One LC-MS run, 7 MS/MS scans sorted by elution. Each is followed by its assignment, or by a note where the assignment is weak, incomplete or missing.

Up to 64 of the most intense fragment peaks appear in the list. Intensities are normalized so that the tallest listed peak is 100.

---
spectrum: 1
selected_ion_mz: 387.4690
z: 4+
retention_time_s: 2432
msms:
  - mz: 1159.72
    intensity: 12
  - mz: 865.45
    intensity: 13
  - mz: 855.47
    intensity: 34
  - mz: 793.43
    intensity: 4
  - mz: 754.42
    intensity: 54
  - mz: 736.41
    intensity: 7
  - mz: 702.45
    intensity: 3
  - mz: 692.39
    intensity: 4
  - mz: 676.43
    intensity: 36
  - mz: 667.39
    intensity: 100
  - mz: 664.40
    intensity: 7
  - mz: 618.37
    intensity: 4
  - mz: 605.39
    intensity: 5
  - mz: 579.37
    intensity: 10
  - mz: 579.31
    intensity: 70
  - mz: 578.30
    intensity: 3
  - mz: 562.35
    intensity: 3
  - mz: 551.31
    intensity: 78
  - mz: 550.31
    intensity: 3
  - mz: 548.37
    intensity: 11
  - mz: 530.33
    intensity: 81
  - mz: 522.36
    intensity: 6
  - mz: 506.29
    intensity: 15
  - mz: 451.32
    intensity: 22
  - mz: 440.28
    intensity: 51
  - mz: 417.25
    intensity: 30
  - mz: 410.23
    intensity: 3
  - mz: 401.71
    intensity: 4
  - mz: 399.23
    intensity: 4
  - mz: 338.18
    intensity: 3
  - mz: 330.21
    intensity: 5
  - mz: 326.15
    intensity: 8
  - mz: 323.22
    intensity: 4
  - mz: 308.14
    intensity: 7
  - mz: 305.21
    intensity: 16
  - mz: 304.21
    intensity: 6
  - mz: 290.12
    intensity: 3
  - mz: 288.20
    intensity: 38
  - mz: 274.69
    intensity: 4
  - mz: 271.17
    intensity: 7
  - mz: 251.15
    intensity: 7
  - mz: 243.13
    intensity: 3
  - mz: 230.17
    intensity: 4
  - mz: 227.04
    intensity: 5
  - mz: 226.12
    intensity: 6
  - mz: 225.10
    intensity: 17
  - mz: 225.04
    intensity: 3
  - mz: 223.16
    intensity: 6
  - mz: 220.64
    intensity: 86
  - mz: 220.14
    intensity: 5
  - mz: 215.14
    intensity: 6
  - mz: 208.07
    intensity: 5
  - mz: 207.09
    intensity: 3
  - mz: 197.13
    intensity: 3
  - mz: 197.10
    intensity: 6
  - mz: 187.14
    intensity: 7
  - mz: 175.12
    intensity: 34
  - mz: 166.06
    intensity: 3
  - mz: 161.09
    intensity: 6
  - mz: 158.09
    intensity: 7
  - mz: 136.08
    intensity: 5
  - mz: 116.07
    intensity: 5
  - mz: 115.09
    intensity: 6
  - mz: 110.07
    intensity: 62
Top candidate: [+304.2071]-E[-18.0106]YLTSHLEIR (strong)
Chemical formula: C64[13C]7H112N16[15N]2O20 | Error: -0.4 ppm | Share of listed intensity explained: 67% | Cleavages seen: 8 of 9 | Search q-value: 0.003
Marked peaks: {"110.07": "imm H", "136.08": "imm Y", "158.09": "y1-NH3", "175.12": "y1", "187.14": "int(LT-CO)", "197.10": "int(SH-CO)", "197.13": "int(LT-H2O)", "207.09": "int(SH-H2O)", "215.14": "int(LT)", "223.16": "int(HL-CO)", "225.10": "int(SH)", "243.13": "int(LE)", "251.15": "int(HL)", "271.17": "y2-NH3", "288.20": "y2", "305.21": "whole tag", "308.14": "int(TSH-H2O)", "326.15": "int(TSH)", "338.18": "int(SHL)", "399.23": "y3-H2O", "417.25": "y3", "530.33": "y4", "551.31": "a2", "579.31": "b2", "664.40": "a3", "667.39": "y5", "692.39": "b3", "736.41": "y6-H2O", "754.42": "y6", "793.43": "b4", "855.47": "y7"}

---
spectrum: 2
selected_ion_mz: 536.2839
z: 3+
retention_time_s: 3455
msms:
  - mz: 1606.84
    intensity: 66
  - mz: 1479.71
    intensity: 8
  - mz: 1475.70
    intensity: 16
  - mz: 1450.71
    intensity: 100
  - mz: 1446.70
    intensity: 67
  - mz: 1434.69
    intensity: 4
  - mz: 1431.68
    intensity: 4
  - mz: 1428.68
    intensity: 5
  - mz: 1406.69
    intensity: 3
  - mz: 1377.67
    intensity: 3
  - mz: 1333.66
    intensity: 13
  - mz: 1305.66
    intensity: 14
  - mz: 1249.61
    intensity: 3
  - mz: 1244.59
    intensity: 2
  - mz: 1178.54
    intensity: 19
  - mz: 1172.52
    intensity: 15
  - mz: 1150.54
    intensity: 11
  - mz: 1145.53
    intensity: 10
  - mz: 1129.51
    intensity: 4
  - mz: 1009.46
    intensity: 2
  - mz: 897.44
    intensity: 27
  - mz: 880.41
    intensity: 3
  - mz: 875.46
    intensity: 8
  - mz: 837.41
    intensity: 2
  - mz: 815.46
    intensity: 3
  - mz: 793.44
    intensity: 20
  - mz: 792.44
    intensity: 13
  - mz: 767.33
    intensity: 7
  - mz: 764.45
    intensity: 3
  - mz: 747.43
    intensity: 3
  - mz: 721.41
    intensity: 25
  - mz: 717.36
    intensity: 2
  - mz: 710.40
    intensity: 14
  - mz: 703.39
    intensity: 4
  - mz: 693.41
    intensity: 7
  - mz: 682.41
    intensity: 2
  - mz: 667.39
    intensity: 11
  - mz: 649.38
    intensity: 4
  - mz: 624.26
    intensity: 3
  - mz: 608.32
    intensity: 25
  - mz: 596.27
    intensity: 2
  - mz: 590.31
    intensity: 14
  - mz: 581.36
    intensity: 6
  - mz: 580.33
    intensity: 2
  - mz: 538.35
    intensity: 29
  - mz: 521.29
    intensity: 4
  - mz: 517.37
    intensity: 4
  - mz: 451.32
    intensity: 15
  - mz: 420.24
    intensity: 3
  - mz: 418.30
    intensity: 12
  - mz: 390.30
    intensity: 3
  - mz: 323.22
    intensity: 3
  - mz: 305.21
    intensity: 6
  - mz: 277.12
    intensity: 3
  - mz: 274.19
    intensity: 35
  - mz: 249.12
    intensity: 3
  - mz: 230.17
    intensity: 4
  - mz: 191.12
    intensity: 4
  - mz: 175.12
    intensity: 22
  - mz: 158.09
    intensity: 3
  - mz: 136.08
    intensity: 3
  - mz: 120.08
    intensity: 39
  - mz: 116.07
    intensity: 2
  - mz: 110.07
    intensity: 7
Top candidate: [+304.2071]-LYEIGGGTSEVR with a sodium ion in place of a proton (+21.982 Da); the site is not settled (weak)
Marked peaks: {"136.08": "imm Y", "158.09": "y1-NH3", "175.12": "y1", "274.19": "y2", "305.21": "whole tag", "390.30": "a1", "418.30": "b1", "581.36": "b2", "596.27": "y5-NH3", "682.41": "a3", "710.40": "b3", "767.33": "y8-NH3", "880.41": "y9-NH3", "897.44": "y9", "1009.46": "y10-NH3", "1172.52": "y11-NH3", "1305.66": "a10", "1333.66": "b10", "1606.84": "precursor"}

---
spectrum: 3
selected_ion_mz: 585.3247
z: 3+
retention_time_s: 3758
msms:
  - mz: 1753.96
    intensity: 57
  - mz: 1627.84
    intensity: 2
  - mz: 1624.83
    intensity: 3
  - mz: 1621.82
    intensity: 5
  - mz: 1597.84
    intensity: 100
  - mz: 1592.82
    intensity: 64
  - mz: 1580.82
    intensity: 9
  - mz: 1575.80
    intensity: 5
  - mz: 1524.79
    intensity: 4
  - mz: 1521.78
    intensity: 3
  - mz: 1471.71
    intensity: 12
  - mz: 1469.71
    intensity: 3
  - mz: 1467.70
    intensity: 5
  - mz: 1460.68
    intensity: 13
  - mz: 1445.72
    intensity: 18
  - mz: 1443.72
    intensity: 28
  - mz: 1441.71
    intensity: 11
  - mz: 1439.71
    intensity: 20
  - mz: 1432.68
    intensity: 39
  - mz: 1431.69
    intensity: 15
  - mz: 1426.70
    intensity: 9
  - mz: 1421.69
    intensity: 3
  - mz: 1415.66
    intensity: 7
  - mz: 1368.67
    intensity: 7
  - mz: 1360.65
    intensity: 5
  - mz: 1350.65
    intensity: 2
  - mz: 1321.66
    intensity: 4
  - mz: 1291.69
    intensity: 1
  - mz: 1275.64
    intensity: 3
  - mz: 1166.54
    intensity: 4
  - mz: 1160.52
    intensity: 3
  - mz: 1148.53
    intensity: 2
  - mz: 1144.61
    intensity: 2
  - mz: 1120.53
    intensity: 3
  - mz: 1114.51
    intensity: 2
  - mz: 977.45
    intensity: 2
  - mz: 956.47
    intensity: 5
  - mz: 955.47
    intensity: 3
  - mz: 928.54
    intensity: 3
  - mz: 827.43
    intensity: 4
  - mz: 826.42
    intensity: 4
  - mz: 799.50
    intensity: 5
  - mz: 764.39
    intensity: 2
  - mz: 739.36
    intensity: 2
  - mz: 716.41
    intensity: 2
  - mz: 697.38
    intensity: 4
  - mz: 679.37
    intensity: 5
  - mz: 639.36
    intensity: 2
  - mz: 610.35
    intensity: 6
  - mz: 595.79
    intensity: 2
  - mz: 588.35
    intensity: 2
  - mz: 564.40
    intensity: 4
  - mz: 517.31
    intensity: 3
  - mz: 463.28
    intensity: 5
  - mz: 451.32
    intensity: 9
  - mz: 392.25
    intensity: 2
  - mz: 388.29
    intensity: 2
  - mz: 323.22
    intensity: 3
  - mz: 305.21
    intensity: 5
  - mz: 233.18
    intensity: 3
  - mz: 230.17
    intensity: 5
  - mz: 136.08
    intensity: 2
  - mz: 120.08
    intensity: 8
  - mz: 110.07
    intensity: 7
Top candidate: [+304.2071]-SAFSEEVNIK[+304.2071] plus a sodium ion in place of a proton (+21.982 Da), site not determined (weak)
Marked peaks: {"120.08": "imm F", "305.21": "whole tag", "392.25": "b1", "451.32": "y1", "463.28": "b2", "564.40": "y2", "610.35": "b3", "679.37": "b4-H2O", "697.38": "b4", "826.42": "b5", "928.54": "y5", "977.45": "b6", "1144.61": "y7", "1291.69": "y8", "1753.96": "precursor"}

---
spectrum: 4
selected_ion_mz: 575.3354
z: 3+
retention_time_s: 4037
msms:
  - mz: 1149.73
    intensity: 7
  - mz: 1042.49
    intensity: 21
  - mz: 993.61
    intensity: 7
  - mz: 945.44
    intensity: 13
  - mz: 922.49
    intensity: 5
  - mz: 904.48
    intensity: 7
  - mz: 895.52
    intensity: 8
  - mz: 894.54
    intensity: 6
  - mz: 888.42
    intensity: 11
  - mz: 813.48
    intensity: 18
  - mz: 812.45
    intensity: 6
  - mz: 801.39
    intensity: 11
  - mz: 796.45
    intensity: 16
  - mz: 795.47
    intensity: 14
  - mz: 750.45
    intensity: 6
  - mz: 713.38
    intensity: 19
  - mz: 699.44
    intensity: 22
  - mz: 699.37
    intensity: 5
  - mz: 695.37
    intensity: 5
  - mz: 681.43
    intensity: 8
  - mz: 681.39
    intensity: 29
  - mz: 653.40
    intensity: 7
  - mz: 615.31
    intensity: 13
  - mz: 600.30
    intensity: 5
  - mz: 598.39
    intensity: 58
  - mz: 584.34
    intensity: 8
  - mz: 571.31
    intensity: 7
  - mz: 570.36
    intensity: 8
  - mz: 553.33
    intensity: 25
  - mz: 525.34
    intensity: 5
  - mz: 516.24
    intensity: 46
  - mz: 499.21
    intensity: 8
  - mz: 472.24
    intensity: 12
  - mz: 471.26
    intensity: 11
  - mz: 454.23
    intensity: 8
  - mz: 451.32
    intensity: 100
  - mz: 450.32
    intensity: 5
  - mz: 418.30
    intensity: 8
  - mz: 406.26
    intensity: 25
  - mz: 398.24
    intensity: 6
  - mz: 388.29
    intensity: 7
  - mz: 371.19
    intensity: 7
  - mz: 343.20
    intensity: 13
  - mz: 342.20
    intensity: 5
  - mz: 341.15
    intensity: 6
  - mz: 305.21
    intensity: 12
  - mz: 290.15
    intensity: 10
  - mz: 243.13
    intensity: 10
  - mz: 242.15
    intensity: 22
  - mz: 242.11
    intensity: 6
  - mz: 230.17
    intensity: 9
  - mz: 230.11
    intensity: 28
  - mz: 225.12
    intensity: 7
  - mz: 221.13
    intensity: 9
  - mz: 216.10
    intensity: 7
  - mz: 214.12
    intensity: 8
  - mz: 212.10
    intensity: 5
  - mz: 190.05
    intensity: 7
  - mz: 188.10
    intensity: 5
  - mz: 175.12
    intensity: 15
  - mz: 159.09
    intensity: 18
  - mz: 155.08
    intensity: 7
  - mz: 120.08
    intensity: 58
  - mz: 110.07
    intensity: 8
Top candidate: IQTQIEVVNTFK[+304.2071] (very strong)
Chemical formula: C72[13C]7H131N17[15N]2O23 | Error: +0.2 ppm | Share of listed intensity explained: 58% | Cleavages seen: 10 of 11 | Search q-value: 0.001
Marked peaks: {"120.08": "imm F", "188.10": "int(NT-CO)", "212.10": "int(QT-H2O)", "214.12": "int(VN)", "216.10": "int(NT)", "225.12": "b2-NH3", "230.11": "int(QT)", "242.15": "b2", "243.13": "int(IE)", "305.21": "whole tag", "342.20": "int(IEV)", "343.20": "b3", "371.19": "int(QIE)", "398.24": "y4-H2O²⁺", "451.32": "y1", "454.23": "b4-NH3", "471.26": "b4", "472.24": "int(TQIE)", "584.34": "b5", "598.39": "y2", "681.43": "y3-H2O", "695.37": "b6-H2O", "699.44": "y3", "713.38": "b6", "795.47": "y4-H2O", "796.45": "y4-NH3", "812.45": "b7", "813.48": "y4", "894.54": "y5-H2O", "895.52": "y5-NH3", "993.61": "y6-H2O"}

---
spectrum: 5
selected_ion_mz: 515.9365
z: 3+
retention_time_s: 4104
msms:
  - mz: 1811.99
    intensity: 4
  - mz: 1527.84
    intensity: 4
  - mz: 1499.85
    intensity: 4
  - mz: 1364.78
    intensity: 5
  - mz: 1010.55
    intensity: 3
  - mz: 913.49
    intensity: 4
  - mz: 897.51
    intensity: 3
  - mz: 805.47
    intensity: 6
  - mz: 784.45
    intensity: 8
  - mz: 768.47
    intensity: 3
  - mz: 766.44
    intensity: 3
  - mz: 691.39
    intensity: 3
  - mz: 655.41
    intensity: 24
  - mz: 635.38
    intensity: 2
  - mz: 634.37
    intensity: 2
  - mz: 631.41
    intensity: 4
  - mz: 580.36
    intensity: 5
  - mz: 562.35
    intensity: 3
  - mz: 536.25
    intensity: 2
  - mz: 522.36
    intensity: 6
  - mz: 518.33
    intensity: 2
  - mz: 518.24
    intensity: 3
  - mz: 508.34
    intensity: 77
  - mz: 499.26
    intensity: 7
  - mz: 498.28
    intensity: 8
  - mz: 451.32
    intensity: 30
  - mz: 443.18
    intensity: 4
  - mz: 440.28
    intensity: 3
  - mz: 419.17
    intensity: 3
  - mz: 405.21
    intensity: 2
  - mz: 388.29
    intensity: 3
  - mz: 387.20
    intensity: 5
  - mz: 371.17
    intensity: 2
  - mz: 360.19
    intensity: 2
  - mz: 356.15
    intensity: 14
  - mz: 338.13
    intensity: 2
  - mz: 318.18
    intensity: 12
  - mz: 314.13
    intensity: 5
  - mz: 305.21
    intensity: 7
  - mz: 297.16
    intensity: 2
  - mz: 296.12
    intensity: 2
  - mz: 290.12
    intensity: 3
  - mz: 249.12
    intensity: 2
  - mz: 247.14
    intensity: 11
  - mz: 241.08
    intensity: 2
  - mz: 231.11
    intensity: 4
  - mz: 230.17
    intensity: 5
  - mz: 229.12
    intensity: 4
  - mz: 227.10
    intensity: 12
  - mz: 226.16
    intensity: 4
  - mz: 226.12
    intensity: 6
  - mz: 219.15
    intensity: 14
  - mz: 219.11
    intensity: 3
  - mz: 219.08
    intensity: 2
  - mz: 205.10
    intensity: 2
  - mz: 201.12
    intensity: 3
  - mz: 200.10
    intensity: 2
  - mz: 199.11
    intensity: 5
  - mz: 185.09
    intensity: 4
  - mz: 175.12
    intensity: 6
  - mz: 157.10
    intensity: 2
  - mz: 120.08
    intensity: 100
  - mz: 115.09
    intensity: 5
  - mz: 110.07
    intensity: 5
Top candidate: VFAMSPEEFGK[+304.2071] (very strong)
Chemical formula: C65[13C]7H109N13[15N]2O20S | Error: +0.5 ppm | Share of listed intensity explained: 73% | Cleavages seen: 8 of 10 | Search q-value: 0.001
Marked peaks: {"120.08": "imm F", "157.10": "int(SP-CO)", "185.09": "int(SP)", "199.11": "int(PE-CO)", "205.10": "int(FG)", "219.08": "int(MS)", "219.11": "int(FA)", "219.15": "a2", "226.16": "y1²⁺", "227.10": "int(PE)", "247.14": "b2", "290.12": "int(AMS)", "296.12": "int(SPE-H2O)", "305.21": "whole tag", "314.13": "int(SPE)", "318.18": "b3", "338.13": "int(PEE-H2O)", "356.15": "int(PEE)", "443.18": "int(SPEE)", "451.32": "y1", "508.34": "y2", "518.24": "b5-H2O", "536.25": "b5", "655.41": "y3", "766.44": "y4-H2O", "784.45": "y4", "913.49": "y5", "1010.55": "y6"}

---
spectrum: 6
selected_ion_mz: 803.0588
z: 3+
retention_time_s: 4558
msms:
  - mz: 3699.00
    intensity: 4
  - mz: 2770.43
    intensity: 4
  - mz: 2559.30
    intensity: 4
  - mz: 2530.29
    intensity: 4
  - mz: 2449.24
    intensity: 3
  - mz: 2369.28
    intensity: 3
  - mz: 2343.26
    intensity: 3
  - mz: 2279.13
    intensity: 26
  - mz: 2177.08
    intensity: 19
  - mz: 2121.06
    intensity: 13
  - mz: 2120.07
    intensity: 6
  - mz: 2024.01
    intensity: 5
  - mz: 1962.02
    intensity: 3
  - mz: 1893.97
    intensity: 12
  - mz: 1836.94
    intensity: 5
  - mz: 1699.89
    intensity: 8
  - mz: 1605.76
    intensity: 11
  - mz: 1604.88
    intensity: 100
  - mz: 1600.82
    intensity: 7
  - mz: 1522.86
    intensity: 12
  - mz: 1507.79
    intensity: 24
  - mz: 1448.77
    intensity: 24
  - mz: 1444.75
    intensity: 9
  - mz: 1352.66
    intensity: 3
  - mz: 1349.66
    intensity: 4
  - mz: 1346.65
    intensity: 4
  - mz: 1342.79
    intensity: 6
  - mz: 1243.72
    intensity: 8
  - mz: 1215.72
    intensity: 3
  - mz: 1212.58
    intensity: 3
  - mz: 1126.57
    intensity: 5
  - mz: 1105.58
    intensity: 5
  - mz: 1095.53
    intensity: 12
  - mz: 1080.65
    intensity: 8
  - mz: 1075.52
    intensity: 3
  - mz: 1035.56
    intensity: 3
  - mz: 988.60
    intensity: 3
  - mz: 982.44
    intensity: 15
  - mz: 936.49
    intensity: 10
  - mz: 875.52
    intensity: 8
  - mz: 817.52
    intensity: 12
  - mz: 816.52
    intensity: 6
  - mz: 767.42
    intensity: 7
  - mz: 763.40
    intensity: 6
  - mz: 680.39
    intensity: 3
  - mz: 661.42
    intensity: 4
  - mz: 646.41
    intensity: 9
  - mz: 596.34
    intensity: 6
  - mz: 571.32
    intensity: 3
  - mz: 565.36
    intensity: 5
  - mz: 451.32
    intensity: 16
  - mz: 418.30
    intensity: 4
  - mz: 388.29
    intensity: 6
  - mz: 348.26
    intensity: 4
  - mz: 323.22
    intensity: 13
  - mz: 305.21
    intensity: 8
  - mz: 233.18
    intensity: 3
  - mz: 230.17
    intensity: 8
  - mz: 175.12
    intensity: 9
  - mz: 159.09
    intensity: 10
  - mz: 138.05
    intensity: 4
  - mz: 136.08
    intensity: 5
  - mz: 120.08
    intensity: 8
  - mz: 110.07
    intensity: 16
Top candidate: [+304.2071]-SSDSWDIWGSGSASN[+0.9840]NK[+304.2071] (strong)
Chemical formula: C91[13C]14H157N23[15N]4O37 | Error: -1.6 ppm | Share of listed intensity explained: 13% | Cleavages seen: 7 of 16 | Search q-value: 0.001
Marked peaks: {"159.09": "imm W", "305.21": "whole tag", "451.32": "y1", "565.36": "y2", "680.39": "y3", "767.42": "y4", "982.44": "b6", "1095.53": "b7", "1126.57": "y9"}

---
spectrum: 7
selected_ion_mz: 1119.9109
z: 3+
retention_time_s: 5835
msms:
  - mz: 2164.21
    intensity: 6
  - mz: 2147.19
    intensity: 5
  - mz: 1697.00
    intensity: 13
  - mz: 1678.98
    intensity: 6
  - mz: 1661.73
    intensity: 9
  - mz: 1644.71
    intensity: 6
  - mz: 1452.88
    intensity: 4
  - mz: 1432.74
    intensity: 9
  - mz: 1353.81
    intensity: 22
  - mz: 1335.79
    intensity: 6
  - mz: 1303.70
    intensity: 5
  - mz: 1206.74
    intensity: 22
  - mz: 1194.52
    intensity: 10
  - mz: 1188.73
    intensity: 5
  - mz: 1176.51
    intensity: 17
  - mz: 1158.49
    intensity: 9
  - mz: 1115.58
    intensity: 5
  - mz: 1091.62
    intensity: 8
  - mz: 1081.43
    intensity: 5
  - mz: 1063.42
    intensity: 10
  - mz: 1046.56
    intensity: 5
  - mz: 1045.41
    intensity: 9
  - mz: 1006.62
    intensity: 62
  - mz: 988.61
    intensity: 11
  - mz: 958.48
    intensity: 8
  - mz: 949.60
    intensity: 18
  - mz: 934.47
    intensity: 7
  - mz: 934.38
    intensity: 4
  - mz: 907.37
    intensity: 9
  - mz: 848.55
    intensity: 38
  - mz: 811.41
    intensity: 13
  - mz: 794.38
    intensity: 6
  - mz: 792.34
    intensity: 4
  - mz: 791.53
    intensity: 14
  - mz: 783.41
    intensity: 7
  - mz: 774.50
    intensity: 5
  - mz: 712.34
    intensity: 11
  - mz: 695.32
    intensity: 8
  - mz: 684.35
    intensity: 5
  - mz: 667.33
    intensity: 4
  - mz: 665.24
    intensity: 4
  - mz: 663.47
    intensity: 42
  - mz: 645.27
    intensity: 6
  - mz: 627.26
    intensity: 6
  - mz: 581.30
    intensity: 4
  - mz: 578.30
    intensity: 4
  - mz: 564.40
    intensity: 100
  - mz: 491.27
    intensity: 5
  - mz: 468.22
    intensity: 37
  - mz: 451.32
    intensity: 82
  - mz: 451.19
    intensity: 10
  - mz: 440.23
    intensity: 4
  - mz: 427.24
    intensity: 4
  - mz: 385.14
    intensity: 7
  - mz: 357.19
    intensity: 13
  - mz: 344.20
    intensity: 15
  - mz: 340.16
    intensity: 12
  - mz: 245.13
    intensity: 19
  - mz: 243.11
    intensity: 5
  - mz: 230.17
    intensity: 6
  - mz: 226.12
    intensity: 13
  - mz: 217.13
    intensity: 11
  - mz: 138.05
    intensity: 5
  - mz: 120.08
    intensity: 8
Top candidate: LEDGTEFDSSLPQNQPFVFSLGTGQVIK[+304.2071] (very strong)
Chemical formula: C145[13C]7H234N34[15N]2O49 | Error: +0.2 ppm | Share of listed intensity explained: 80% | Cleavages seen: 16 of 27 | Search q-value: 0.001
Marked peaks: {"120.08": "imm F", "217.13": "int(PF-CO)", "226.12": "int(PQ)", "243.11": "int(QN)", "245.13": "int(PF)", "340.16": "int(PQN)", "344.20": "int(PFV)", "451.32": "y1", "468.22": "int(PQNQ)", "491.27": "int(PFVF)", "564.40": "y2", "578.30": "int(PFVFS)", "627.26": "b6-H2O", "645.27": "b6", "663.47": "y3", "712.34": "int(PQNQPF)", "774.50": "y4-NH3", "791.53": "y4", "792.34": "b7", "848.55": "y5", "907.37": "b8", "949.60": "y6", "988.61": "y7-H2O", "1006.62": "y7", "1063.42": "b10-H2O", "1081.43": "b10", "1176.51": "b11-H2O", "1188.73": "y9-H2O", "1194.52": "b11", "1206.74": "y9", "1335.79": "y10-H2O", "1353.81": "y10", "1452.88": "y11", "1644.71": "b15-NH3", "1661.73": "b15", "1678.98": "y13-H2O", "1697.00": "y13", "2147.19": "y17-NH3", "2164.21": "y17"}

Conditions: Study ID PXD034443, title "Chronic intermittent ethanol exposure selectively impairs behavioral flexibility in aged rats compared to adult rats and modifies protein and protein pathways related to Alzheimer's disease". The sample comes from Rattus norvegicus. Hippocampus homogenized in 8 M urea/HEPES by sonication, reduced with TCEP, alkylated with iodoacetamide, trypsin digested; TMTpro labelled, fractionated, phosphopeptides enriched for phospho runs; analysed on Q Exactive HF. Experimental condition: material: hippocampus; time: young adult (8 weeks old at start); tmt mix: ethanol gavage and water gavage rats; fraction: 24. enzyme=trypsin. Spectrometer: Q Exactive HF.